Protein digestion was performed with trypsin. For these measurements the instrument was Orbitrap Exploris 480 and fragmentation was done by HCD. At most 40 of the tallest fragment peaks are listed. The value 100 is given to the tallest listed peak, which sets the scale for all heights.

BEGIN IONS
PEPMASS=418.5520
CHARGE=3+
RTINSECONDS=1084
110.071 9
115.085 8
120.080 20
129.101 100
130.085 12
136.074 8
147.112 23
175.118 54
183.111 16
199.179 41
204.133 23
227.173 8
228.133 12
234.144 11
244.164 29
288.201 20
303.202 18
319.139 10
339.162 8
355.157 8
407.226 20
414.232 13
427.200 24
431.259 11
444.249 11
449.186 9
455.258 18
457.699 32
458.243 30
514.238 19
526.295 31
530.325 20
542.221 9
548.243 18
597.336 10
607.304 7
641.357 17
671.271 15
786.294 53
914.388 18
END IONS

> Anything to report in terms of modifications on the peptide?
The answer is no.

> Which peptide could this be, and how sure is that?
- ILLKDEDHDR 0.99

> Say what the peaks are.
175.118,y1
786.294,y6
199.179,a2
457.699,y7++
427.200,y3
514.238,y8++
914.388,y7
671.271,y5
414.232,b7++
110.071,imm H
449.186,y7-NH3++
542.221,y4
227.173,b2

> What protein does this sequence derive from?
Semaphorin-3F (SEMA3F, Q13275), residues 59 to 68.